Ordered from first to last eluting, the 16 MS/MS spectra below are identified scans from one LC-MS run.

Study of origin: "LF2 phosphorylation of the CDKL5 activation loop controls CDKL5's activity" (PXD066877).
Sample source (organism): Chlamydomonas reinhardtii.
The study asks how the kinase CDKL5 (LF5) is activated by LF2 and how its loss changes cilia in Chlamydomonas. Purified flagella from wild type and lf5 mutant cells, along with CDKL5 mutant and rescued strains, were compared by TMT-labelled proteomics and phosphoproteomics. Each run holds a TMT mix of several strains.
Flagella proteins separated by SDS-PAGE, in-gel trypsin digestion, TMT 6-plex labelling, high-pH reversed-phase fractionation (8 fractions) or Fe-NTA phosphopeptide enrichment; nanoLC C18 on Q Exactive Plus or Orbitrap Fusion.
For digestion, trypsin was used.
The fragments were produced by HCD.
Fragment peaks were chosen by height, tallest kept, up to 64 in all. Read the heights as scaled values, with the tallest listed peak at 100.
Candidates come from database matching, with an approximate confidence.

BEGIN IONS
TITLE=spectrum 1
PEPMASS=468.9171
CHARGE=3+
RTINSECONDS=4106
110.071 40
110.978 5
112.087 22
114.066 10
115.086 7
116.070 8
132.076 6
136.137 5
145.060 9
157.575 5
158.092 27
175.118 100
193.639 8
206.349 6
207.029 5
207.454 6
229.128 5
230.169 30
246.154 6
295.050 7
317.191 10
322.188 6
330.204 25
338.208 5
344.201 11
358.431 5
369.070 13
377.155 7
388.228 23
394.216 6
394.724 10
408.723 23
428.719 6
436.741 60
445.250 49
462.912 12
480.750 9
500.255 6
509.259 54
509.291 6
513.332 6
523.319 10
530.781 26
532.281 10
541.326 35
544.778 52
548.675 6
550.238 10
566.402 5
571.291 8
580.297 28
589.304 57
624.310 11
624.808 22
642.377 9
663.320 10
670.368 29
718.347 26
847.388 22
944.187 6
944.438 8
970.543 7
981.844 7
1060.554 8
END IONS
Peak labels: 175.118 (y1) | 246.154 (y2) | 317.191 (y3) | 388.228 (y4) | 445.250 (y5) | 532.281 (y6) | 589.304 (y7) | 718.347 (y8) | 847.388 (y9) | 193.639 (b1^2) | 344.201 (b4^2) | 408.723 (b5^2) | 480.750 (b7^2) | 509.259 (b8^2) | 544.778 (b9^2) | 580.297 (b10^2) | 158.092 (y1-NH3) | 229.128 (y2-NH3) | 571.291 (y7-H2O) | 541.326 (b3-NH3) | 670.368 (b4-NH3) | 428.719 (b6-NH3^2) | 500.255 (b8-H2O^2) | 462.912 (parent-H2O^3) | 145.060 (internal-GS) | 112.087 (imm R-NH3) | 230.169 (tag ion)
Assignment: [TMT6plex]-RATEEGSGAAAR
How sure: almost certain
Bonds covered: 10 of 11; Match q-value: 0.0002

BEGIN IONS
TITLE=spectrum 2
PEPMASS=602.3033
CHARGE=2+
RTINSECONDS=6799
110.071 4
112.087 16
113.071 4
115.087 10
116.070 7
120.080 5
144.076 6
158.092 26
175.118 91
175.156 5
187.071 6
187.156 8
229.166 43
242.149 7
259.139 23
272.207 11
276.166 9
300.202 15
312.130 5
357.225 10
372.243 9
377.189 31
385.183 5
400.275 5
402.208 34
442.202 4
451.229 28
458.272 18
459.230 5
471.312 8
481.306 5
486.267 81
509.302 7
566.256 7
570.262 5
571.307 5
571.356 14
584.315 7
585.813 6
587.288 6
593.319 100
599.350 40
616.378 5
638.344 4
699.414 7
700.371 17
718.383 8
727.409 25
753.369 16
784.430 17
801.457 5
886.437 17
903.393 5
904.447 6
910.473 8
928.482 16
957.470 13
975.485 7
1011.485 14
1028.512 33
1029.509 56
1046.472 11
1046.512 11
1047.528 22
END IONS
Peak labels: 175.118 (y1) | 451.229 (y3) | 566.256 (y4) | 903.393 (y7) | 372.243 (b2) | 509.302 (b3) | 638.344 (b4) | 753.369 (b5) | 377.189 (b5^2) | 158.092 (y1-NH3) | 481.306 (a3) | 110.071 (imm H) | 112.087 (imm R-NH3) | 120.080 (imm F)
Assignment: [TMT6plex]-AAHEDFER
How sure: almost certain
Bonds covered: 6 of 7; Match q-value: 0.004

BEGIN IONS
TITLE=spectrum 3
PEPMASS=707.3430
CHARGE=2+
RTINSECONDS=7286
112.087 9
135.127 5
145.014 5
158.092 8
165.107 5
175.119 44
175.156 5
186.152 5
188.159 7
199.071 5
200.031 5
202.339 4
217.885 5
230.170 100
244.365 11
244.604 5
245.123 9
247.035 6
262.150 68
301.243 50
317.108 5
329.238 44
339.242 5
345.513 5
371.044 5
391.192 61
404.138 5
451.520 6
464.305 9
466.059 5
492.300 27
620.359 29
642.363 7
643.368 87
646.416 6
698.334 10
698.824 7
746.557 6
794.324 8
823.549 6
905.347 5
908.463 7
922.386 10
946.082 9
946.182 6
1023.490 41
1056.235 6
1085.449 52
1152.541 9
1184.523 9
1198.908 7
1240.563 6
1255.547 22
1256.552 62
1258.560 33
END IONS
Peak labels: 175.119 (y1) | 262.150 (y2) | 391.192 (y3) | 794.324 (y7) | 922.386 (y8) | 1085.449 (y9) | 329.238 (b1) | 492.300 (b2) | 620.359 (b3) | 908.463 (b6) | 1023.490 (b7) | 1152.541 (b8) | 158.092 (y1-NH3) | 245.123 (y2-NH3) | 301.243 (a1) | 464.305 (a2) | 698.334 (parent-H2O^2) | 698.824 (parent-NH3^2) | 317.108 (internal-SND) | 404.138 (internal-SSND) | 112.087 (imm R-NH3) | 230.170 (tag ion)
Assignment: [TMT6plex]-VYQSSNDESR
How sure: almost certain
Bonds covered: 7 of 9; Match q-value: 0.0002; Protein match: Translin-associated factor X-interacting protein 1 N-terminal domain-containing protein (CHLRE_10g441900v5, A0A2K3DAK4); Organism: Chlamydomonas reinhardtii

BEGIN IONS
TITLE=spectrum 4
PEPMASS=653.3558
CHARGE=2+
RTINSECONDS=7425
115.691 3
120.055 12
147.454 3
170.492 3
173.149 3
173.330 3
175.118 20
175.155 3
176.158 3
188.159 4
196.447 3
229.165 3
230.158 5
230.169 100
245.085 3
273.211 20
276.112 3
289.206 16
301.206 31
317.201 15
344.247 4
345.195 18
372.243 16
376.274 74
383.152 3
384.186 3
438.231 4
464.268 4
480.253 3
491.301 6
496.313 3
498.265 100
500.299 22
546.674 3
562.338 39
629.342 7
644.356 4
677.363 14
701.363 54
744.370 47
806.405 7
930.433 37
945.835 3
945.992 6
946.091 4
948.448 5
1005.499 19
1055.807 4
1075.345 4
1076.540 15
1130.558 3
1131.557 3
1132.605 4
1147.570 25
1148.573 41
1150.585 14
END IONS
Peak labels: 376.274 (y1) | 491.301 (y2) | 562.338 (y3) | 677.363 (y4) | 806.405 (y5) | 1005.499 (y7) | 301.206 (b1) | 372.243 (b2) | 500.299 (b3) | 629.342 (b4) | 744.370 (b5) | 930.433 (b7) | 273.211 (a1) | 344.247 (a2) | 230.169 (tag ion)
Assignment: [TMT6plex]-AAQEDADK[TMT6plex]
How sure: almost certain
Bonds covered: 7 of 7; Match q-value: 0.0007; Protein match: BRO1 domain-containing protein (CHLRE_01g004350v5, A0A2K3E4X9); Organism: Chlamydomonas reinhardtii

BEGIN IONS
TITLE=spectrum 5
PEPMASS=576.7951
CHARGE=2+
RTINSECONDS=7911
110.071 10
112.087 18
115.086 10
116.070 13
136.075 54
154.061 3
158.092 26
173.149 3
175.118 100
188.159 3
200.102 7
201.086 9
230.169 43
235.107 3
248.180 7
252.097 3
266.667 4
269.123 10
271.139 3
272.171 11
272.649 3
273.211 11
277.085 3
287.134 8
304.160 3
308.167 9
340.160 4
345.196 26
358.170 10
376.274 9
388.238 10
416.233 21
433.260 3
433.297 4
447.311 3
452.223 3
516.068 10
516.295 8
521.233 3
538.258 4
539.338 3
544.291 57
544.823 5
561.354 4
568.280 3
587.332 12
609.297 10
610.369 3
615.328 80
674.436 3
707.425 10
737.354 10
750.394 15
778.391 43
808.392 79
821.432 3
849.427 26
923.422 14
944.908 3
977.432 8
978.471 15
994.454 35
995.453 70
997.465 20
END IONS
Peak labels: 175.118 (y1) | 304.160 (y2) | 538.258 (y4) | 609.297 (y5) | 737.354 (y6) | 808.392 (y7) | 345.196 (b1) | 416.233 (b2) | 544.291 (b3) | 615.328 (b4) | 778.391 (b5) | 849.427 (b6) | 978.471 (b7) | 158.092 (y1-NH3) | 287.134 (y2-NH3) | 358.170 (y3-NH3) | 521.233 (y4-NH3) | 388.238 (a2) | 516.295 (a3) | 587.332 (a4) | 750.394 (a5) | 821.432 (a6) | 568.280 (parent-NH3^2) | 200.102 (internal-AQ) | 201.086 (internal-AE) | 235.107 (internal-AY) | 271.139 (internal-AQA) | 112.087 (imm R-NH3) | 136.075 (imm Y) | 230.169 (tag ion)
Assignment: [TMT6plex]-DAQAYAER
How sure: almost certain
Bonds covered: 7 of 7; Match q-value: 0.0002; Protein match: Protein kinase domain-containing protein (CHLRE_17g717100v5, A0A2K3CQ32); Organism: Chlamydomonas reinhardtii

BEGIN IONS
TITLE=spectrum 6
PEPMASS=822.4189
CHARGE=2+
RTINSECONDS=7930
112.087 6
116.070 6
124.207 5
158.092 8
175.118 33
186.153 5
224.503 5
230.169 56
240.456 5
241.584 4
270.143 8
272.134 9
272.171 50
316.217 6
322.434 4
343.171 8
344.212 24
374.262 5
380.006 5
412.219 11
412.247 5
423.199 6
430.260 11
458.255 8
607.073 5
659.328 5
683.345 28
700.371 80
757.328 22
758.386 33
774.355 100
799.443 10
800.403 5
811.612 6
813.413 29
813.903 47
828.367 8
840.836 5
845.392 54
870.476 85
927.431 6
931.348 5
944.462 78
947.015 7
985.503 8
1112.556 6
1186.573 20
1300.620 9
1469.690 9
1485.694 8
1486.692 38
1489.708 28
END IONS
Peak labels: 175.118 (y1) | 700.371 (y8) | 799.443 (y9) | 870.476 (y10) | 985.503 (y11) | 1186.573 (y13) | 1300.620 (y14) | 344.212 (b1) | 458.255 (b2) | 659.328 (b4) | 774.355 (b5) | 845.392 (b6) | 944.462 (b7) | 1112.556 (b9) | 158.092 (y1-NH3) | 272.134 (y3-NH3) | 343.171 (y4-NH3) | 683.345 (y8-NH3) | 757.328 (b5-NH3) | 828.367 (b6-NH3) | 927.431 (b7-NH3) | 316.217 (a1) | 430.260 (a2) | 813.413 (parent-H2O^2) | 813.903 (parent-NH3^2) | 270.143 (internal-PAT) | 412.219 (internal-PATAA) | 112.087 (imm R-NH3) | 230.169 (tag ion)
Assignment: [TMT6plex]-NNSNDAVPATAAGGR
How sure: almost certain
Bonds covered: 8 of 14; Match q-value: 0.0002; Protein match: Flagellar associated protein (CHLRE_16g654150v5, A0A2K3CT22); Organism: Chlamydomonas reinhardtii

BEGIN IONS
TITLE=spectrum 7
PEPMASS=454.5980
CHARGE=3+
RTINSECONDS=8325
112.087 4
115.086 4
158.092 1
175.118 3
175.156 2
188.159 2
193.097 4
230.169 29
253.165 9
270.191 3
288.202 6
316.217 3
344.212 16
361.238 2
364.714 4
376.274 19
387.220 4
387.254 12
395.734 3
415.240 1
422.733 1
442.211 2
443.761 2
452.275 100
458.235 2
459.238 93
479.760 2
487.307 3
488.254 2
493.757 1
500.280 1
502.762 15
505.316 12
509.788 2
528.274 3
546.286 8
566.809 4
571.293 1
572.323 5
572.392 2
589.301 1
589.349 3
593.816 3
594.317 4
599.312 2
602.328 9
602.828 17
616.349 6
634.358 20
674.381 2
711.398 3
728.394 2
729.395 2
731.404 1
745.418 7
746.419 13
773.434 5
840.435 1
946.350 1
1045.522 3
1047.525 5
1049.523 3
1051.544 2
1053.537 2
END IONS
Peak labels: 376.274 (y1) | 505.316 (y2) | 253.165 (y2^2) | 634.358 (y3) | 395.734 (y4^2) | 452.275 (y5^2) | 509.788 (y6^2) | 344.212 (b1) | 459.238 (b2) | 572.323 (b3) | 364.714 (b4^2) | 493.757 (b6^2) | 487.307 (y2-H2O) | 616.349 (y3-H2O) | 773.434 (y4-NH3) | 387.220 (y4-NH3^2) | 443.761 (y5-NH3^2) | 442.211 (b2-NH3) | 711.398 (b4-NH3) | 840.435 (b5-NH3) | 316.217 (a1) | 270.191 (internal-LR) | 528.274 (internal-LREE) | 112.087 (imm R-NH3) | 230.169 (tag ion)
Assignment: [TMT6plex]-NDLREEK[TMT6plex]
How sure: almost certain
Bonds covered: 6 of 6; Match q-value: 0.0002

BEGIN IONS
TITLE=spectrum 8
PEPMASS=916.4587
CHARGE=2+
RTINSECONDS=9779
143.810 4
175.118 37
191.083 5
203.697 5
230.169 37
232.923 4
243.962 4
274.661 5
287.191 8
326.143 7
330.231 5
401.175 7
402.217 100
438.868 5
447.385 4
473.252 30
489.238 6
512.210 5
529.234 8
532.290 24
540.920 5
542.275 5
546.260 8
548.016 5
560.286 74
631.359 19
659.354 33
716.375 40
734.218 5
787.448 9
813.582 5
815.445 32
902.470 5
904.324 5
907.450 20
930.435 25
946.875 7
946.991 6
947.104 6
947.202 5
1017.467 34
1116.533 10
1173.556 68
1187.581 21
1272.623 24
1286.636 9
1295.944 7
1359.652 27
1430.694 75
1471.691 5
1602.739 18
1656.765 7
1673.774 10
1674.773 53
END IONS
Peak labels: 175.118 (y1) | 489.238 (y5) | 546.260 (y6) | 930.435 (y12) | 1017.467 (y13) | 1116.533 (y14) | 1173.556 (y15) | 1272.623 (y16) | 1359.652 (y17) | 1430.694 (y18) | 287.191 (b1) | 402.217 (b2) | 473.252 (b3) | 560.286 (b4) | 659.354 (b5) | 716.375 (b6) | 815.445 (b7) | 902.470 (b8) | 1187.581 (b13) | 401.175 (y4-NH3) | 529.234 (y6-NH3) | 542.275 (b4-H2O) | 532.290 (a4) | 631.359 (a5) | 787.448 (a7) | 907.450 (parent-H2O^2) | 230.169 (tag ion)
Assignment: [TMT6plex]-GDASVGVSGGGGGVGAGGER
How sure: almost certain
Bonds covered: 12 of 19; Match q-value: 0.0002; Protein match: Uncharacterized protein (CHLRE_03g144544v5, A0A2K3DV43); Organism: Chlamydomonas reinhardtii

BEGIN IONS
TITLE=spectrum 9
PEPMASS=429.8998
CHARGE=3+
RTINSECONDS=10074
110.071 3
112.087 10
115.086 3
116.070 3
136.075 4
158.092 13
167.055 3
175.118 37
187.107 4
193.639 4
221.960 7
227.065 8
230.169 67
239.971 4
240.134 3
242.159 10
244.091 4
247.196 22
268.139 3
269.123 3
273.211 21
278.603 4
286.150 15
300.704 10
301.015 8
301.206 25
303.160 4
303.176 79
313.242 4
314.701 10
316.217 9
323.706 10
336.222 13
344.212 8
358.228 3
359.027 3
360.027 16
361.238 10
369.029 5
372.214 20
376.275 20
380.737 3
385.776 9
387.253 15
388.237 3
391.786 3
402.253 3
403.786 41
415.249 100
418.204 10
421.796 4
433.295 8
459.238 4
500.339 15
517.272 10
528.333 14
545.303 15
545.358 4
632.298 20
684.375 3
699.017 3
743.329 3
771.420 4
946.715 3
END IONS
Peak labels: 175.118 (y1) | 303.176 (y2) | 418.204 (y3) | 517.272 (y4) | 632.298 (y5) | 301.206 (b1) | 415.249 (b2) | 528.333 (b3) | 771.420 (b5) | 158.092 (y1-NH3) | 286.150 (y2-NH3) | 743.329 (y6-NH3) | 273.211 (a1) | 387.253 (a2) | 500.339 (a3) | 244.091 (internal-QD) | 112.087 (imm R-NH3) | 230.169 (tag ion)
Assignment: [TMT6plex]-ANLQDVDQR
How sure: almost certain
Bonds covered: 8 of 8; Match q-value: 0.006; Protein match: Flagellar associated protein (CHLRE_02g077600v5, A0A2K3E0D7); Organism: Chlamydomonas reinhardtii

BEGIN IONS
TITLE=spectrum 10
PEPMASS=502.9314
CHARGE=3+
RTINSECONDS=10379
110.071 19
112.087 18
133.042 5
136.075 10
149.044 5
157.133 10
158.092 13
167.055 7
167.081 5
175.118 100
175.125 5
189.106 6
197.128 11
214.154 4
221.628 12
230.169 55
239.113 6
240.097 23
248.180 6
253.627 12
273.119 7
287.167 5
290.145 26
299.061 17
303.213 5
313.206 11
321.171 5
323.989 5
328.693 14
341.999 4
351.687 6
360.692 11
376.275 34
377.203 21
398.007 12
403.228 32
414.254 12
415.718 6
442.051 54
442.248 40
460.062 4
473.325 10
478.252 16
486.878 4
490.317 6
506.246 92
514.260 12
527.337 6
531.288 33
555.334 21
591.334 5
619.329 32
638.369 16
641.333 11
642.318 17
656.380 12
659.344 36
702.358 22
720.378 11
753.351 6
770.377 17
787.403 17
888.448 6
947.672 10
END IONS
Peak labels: 175.118 (y1) | 290.145 (y2) | 403.228 (y3) | 531.288 (y4) | 659.344 (y5) | 787.403 (y6) | 888.448 (y7) | 377.203 (b1) | 506.246 (b2) | 619.329 (b3) | 720.378 (b4) | 158.092 (y1-NH3) | 273.119 (y2-NH3) | 514.260 (y4-NH3) | 641.333 (y5-H2O) | 642.318 (y5-NH3) | 321.171 (y5-H2O^2) | 770.377 (y6-NH3) | 442.248 (b2-CH4SO) | 555.334 (b3-CH4SO) | 656.380 (b4-CH4SO) | 478.252 (a2) | 591.334 (a3) | 112.087 (imm R-NH3) | 230.169 (tag ion)
Assignment: [TMT6plex]-M[Oxidation]ELTQQQIDR
How sure: almost certain
Bonds covered: 9 of 9; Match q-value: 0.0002

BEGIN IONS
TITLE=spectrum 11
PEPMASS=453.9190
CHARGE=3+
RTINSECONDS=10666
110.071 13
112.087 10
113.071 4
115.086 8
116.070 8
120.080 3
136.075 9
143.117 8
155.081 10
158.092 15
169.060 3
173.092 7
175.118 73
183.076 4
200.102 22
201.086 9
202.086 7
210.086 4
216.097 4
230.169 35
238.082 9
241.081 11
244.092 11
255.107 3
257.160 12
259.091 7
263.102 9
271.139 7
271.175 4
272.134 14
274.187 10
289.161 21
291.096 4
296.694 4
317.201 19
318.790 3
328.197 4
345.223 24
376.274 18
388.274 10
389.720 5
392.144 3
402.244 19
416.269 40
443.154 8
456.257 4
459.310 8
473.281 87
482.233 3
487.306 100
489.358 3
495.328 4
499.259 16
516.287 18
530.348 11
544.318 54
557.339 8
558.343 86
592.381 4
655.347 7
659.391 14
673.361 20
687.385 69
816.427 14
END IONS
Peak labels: 175.118 (y1) | 274.187 (y2) | 345.223 (y3) | 473.281 (y5) | 544.318 (y6) | 673.361 (y7) | 317.201 (b1) | 416.269 (b2) | 487.306 (b3) | 558.343 (b4) | 687.385 (b5) | 816.427 (b6) | 158.092 (y1-NH3) | 257.160 (y2-NH3) | 328.197 (y3-NH3) | 456.257 (y5-NH3) | 655.347 (y7-H2O) | 388.274 (a2) | 459.310 (a3) | 530.348 (a4) | 659.391 (a5) | 173.092 (internal-AE-CO) | 183.076 (internal-AE-H2O) | 200.102 (internal-AGA) | 201.086 (internal-AE) | 241.081 (internal-EE-H2O) | 259.091 (internal-EE) | 271.139 (internal-AGAA) | 112.087 (imm R-NH3) | 230.169 (tag ion)
Assignment: [TMT6plex]-SVAAEEAGAAVR
How sure: highly likely
Bonds covered: 10 of 11; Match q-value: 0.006; Protein match: Uncharacterized protein (CHLRE_02g147750v5, A0A2K3E3S5); Organism: Chlamydomonas reinhardtii

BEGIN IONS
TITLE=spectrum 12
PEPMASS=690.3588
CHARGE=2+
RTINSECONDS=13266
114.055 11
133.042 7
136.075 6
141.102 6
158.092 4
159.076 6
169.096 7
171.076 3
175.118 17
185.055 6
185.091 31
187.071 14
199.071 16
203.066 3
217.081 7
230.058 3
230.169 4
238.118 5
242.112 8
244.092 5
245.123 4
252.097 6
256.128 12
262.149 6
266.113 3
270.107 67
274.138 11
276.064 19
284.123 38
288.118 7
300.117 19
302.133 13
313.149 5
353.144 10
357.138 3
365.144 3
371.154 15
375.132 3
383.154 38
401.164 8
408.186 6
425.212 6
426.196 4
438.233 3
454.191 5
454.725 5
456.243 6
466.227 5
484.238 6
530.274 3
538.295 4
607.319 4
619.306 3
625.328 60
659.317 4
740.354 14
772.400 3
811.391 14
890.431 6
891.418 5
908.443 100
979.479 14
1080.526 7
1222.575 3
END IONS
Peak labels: 175.118 (y1) | 530.274 (b3) | 659.317 (b4) | 772.400 (b5) | 158.092 (y1-NH3) | 136.075 (imm Y) | 230.169 (tag ion)
Assignment: [TMT6plex]-NADELAQYAR
How sure: highly likely
Bonds covered: 4 of 9; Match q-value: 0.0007; Protein match: fructose-bisphosphate aldolase (CHLRE_02g093450v5, A8I9H5); Organism: Chlamydomonas reinhardtii

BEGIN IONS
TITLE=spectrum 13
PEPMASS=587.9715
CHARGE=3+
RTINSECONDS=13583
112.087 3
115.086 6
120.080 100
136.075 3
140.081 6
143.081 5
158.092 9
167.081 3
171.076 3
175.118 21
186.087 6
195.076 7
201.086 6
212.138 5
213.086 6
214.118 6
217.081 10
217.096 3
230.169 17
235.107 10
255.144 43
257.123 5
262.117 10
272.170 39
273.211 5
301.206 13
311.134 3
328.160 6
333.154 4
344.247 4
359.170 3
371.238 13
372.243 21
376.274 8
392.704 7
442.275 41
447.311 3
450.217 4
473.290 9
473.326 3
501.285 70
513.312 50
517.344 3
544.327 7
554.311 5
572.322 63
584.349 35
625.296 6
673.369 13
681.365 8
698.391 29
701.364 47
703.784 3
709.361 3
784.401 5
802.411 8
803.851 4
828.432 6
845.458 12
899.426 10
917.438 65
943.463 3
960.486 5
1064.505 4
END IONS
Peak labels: 175.118 (y1) | 272.170 (y2) | 371.238 (y3) | 442.275 (y4) | 513.312 (y5) | 584.349 (y6) | 698.391 (y7) | 845.458 (y8) | 960.486 (y9) | 301.206 (b1) | 372.243 (b2) | 501.285 (b3) | 572.322 (b4) | 701.364 (b5) | 802.411 (b6) | 917.438 (b7) | 1064.505 (b8) | 158.092 (y1-NH3) | 255.144 (y2-NH3) | 681.365 (y7-NH3) | 828.432 (y8-NH3) | 943.463 (y9-NH3) | 554.311 (b4-H2O) | 784.401 (b6-H2O) | 899.426 (b7-H2O) | 273.211 (a1) | 344.247 (a2) | 473.290 (a3) | 544.327 (a4) | 673.369 (a5) | 115.086 (internal-AA-CO) | 143.081 (internal-AA) | 186.087 (internal-NA) | 201.086 (internal-AE) | 214.118 (internal-AAA) | 217.081 (internal-TD) | 257.123 (internal-NAA) | 262.117 (internal-FN) | 328.160 (internal-NAAA) | 333.154 (internal-FNA) | 112.087 (imm R-NH3) | 120.080 (imm F) | 230.169 (tag ion)
Assignment: [TMT6plex]-AAEAETDFNAAAVPR
How sure: almost certain
Bonds covered: 14 of 14; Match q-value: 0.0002; Protein match: SAM domain-containing protein (CHLRE_10g419950v5, A0A2K3D937); Organism: Chlamydomonas reinhardtii

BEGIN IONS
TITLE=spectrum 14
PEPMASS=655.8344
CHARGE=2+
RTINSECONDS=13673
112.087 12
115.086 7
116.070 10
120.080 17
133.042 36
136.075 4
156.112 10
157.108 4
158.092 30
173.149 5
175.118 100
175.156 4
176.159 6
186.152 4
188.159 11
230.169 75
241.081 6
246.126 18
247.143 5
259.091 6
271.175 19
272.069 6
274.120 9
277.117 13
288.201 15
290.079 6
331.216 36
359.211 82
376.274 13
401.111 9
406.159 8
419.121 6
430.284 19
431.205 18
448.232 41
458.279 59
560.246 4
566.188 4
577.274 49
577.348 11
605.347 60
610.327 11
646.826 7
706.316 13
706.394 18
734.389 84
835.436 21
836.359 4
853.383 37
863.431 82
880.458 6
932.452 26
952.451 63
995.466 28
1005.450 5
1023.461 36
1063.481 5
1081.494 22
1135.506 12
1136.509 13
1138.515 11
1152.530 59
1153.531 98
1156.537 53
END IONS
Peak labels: 175.118 (y1) | 288.201 (y2) | 448.232 (y3) | 577.274 (y4) | 706.316 (y5) | 853.383 (y6) | 952.451 (y7) | 359.211 (b1) | 458.279 (b2) | 605.347 (b3) | 734.389 (b4) | 863.431 (b5) | 1023.461 (b6) | 157.108 (y1-H2O) | 158.092 (y1-NH3) | 271.175 (y2-NH3) | 431.205 (y3-NH3) | 560.246 (y4-NH3) | 836.359 (y6-NH3) | 1005.450 (b6-H2O) | 331.216 (a1) | 430.284 (a2) | 577.348 (a3) | 706.394 (a4) | 835.436 (a5) | 995.466 (a6) | 646.826 (parent-H2O^2) | 241.081 (internal-EE-H2O) | 246.126 (internal-C[Carbamidomethyl]L-CO) | 247.143 (internal-VF) | 259.091 (internal-EE) | 272.069 (internal-EC[Carbamidomethyl]-H2O) | 274.120 (internal-C[Carbamidomethyl]L) | 277.117 (internal-FE) | 290.079 (internal-EC[Carbamidomethyl]) | 401.111 (internal-EEC[Carbamidomethyl]-H2O) | 406.159 (internal-FEE) | 419.121 (internal-EEC[Carbamidomethyl]) | 566.188 (internal-FEEC[Carbamidomethyl]) | 112.087 (imm R-NH3) | 120.080 (imm F) | 133.042 (imm C(cam)) | 230.169 (tag ion)
Assignment: [TMT6plex]-EVFEEC[Carbamidomethyl]LR
How sure: almost certain
Bonds covered: 7 of 7; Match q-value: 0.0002

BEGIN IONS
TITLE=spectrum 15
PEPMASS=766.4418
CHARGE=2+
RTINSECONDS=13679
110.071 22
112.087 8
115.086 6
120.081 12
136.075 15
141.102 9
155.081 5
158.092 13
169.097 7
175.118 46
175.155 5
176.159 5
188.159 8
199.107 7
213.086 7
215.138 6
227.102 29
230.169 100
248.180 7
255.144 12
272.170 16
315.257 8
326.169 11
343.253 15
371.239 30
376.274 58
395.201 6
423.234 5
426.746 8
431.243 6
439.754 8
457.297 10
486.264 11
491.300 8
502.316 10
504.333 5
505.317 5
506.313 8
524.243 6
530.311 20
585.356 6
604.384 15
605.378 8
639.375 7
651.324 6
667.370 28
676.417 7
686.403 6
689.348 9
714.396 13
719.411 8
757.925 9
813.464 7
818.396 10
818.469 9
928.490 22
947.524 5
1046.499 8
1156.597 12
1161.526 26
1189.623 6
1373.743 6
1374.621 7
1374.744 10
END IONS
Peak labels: 376.274 (y1) | 491.300 (y2) | 604.384 (y3) | 719.411 (y4) | 947.524 (y6) | 1189.623 (y8) | 343.253 (b1) | 457.297 (b2) | 585.356 (b3) | 714.396 (b4) | 813.464 (b5) | 928.490 (b6) | 1156.597 (b8) | 315.257 (a1) | 686.403 (a4) | 757.925 (parent-NH3^2) | 230.169 (tag ion)
Assignment: [TMT6plex]-LNQEVDLDK[TMT6plex]
How sure: almost certain
Bonds covered: 8 of 8; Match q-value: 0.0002

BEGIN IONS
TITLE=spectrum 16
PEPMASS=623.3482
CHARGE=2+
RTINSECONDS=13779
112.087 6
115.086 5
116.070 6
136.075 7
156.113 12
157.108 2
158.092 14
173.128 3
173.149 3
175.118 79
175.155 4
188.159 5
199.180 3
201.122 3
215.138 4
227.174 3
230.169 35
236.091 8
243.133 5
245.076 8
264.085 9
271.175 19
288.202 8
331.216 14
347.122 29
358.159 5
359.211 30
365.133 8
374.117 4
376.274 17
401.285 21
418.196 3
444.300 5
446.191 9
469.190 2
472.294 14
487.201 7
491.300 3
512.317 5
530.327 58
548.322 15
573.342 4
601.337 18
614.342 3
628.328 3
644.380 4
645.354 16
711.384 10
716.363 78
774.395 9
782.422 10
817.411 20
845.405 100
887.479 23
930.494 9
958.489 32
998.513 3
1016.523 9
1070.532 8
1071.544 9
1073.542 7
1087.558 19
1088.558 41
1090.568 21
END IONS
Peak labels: 175.118 (y1) | 288.202 (y2) | 401.285 (y3) | 530.327 (y4) | 645.354 (y5) | 774.395 (y6) | 887.479 (y7) | 359.211 (b1) | 472.294 (b2) | 601.337 (b3) | 716.363 (b4) | 845.405 (b5) | 958.489 (b6) | 157.108 (y1-H2O) | 158.092 (y1-NH3) | 271.175 (y2-NH3) | 512.317 (y4-H2O) | 628.328 (y5-NH3) | 331.216 (a1) | 444.300 (a2) | 573.342 (a3) | 817.411 (a5) | 930.494 (a6) | 614.342 (parent-H2O^2) | 199.180 (internal-IL-CO) | 215.138 (internal-IE-CO) | 227.174 (internal-IL) | 243.133 (internal-IE) | 245.076 (internal-ED) | 358.159 (internal-IED) | 374.117 (internal-EDE) | 487.201 (internal-IEDE) | 112.087 (imm R-NH3) | 230.169 (tag ion)
Assignment: [TMT6plex]-EIEDEILR
How sure: almost certain
Bonds covered: 7 of 7; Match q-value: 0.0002